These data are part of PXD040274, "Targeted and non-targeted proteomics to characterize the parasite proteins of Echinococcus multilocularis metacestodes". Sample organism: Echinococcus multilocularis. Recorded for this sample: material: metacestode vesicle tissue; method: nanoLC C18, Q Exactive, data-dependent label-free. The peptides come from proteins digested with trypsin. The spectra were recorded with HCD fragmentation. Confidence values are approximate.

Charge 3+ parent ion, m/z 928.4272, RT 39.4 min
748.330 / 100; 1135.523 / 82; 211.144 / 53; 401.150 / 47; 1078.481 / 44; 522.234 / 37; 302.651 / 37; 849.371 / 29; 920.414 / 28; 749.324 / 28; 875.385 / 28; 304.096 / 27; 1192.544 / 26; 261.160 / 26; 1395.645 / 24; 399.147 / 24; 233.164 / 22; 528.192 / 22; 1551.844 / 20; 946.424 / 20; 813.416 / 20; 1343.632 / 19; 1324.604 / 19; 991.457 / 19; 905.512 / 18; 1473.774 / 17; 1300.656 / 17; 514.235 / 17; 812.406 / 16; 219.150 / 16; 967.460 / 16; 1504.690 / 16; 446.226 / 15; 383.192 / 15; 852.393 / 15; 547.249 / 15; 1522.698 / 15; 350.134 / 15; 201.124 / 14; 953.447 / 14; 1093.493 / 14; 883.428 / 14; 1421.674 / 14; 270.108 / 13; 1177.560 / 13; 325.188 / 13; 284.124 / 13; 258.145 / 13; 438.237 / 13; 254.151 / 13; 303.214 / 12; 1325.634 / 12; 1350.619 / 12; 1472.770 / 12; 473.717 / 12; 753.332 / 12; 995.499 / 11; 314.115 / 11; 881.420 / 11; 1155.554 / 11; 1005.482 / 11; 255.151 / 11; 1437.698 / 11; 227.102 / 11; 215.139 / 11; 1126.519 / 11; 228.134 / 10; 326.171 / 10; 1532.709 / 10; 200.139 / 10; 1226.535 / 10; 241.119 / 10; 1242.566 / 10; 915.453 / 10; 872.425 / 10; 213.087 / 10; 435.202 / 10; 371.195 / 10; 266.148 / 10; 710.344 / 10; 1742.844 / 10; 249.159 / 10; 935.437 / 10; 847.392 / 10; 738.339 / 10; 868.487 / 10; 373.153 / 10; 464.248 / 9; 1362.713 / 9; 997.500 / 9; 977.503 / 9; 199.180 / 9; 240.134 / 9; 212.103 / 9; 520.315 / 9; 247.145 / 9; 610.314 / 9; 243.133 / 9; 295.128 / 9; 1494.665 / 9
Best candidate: DGMPIPGEDEPLHAFVSAATPESC(cam)QK
Assignment confidence: 99%
Other candidates: none close
Elemental formula: C119H183N31O42S2
Error: +0.7 ppm
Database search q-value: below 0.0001
Labelled peaks: 435.20 = y3, 522.23 = y4, 748.33 = y6, 849.37 = y7, 920.41 = y8, 991.46 = y9, 1078.48 = y10, 1177.56 = y11, 1324.60 = y12, 1395.65 = y13, 1532.71 = y14, 1742.84 = y16, 1135.52 = y21^2, 304.10 = b3, 401.15 = b4, 514.24 = b5, 258.15 = y2-NH3, 1126.52 = y21-H2O^2, 1325.63 = y25-H2O^2, 373.15 = a4, 284.12 = int(PGE), 528.19 = int(PGEDE)